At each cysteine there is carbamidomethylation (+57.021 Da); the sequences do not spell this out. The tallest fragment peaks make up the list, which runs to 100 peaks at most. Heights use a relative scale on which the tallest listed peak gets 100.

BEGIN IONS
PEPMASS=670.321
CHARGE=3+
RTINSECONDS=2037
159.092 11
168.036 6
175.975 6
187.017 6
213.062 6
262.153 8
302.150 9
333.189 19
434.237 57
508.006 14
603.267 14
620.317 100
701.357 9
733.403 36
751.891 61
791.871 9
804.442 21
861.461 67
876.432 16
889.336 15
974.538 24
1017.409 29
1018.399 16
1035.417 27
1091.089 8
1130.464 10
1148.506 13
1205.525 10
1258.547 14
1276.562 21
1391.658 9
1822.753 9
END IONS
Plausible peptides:
* EQYYHDAQLGALWTASR: very high
Modified residues: none | Intensity explained: 75% | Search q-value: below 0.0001 | Peptide ends: one end was not made by the enzyme
Ions assigned: 262.153 is y2 | 333.189 is y3 | 434.237 is y4 | 620.317 is y5 | 733.403 is y6 | 804.442 is y7 | 861.461 is y8 | 974.538 is y9 | 876.432 is y15++ | 1035.417 is b8 | 1148.506 is b9 | 1205.525 is b10 | 603.267 is b10++ | 1276.562 is b11 | 302.150 is y5-NH3++ | 1017.409 is b8-H2O | 1018.399 is b8-NH3 | 1258.547 is b11-H2O | 159.092 is imm(W)

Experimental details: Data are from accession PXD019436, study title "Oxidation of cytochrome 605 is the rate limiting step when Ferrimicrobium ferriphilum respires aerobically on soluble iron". The sample under study is from Ferrimicrobium acidiphilum DSM 19497. Conditions of this sample: strain: DSM 19497; material: cells. Proteins were digested with trypsin. Instrument: Orbitrap Fusion, HCD.